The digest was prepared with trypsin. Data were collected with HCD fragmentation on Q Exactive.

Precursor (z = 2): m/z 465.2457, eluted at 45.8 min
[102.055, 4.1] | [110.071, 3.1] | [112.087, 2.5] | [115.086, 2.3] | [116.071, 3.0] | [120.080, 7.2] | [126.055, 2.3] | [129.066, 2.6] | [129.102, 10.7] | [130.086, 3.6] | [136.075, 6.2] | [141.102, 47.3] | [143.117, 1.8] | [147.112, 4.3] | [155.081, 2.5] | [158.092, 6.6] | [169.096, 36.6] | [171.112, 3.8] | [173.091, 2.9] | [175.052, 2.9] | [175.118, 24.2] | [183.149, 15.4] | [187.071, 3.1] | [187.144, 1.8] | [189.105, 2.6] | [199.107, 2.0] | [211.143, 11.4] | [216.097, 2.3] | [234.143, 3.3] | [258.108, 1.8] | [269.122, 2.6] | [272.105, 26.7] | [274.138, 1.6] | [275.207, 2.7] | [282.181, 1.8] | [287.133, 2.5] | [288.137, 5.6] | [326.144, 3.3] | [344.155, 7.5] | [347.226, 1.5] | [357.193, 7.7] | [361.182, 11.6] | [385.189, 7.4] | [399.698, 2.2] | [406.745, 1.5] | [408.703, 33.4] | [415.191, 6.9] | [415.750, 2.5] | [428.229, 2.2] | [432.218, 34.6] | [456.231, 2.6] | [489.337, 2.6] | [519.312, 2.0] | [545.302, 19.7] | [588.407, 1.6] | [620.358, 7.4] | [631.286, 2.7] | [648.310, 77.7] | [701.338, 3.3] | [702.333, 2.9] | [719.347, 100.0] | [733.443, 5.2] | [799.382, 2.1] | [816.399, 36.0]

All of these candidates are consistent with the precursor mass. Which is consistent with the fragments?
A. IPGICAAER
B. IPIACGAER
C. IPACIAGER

Choice C, IPACIAGER. Matching b and y ions: 5 for A, 6 for B and 11 for C.

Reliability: 99%
Peak labels:
| m/z | ion |
|---|---|
| 102.055 | imm E |
| 112.087 | imm R-NH3 |
| 129.066 | int AG |
| 141.102 | int PA-CO |
| 158.092 | y1-NH3 |
| 169.096 | int PA |
| 175.052 | int AC |
| 175.118 | y1 |
| 183.149 | a2 |
| 187.071 | int GE |
| 211.143 | b2 |
| 258.108 | int AGE |
| 272.105 | int PAC |
| 282.181 | b3 |
| 287.133 | y2-NH3 |
| 288.137 | int ACI |
| 344.155 | y3-NH3 |
| 357.193 | a4 |
| 361.182 | y3 |
| 385.189 | b4 |
| 399.698 | y8-H2O^2+ |
| 408.703 | y8^2+ |
| 415.191 | y4-NH3 |
| 432.218 | y4 |
| 545.302 | y5 |
| 631.286 | y6-NH3 |
| 648.310 | y6 |
| 701.338 | y7-H2O |
| 719.347 | y7 |
| 816.399 | y8 |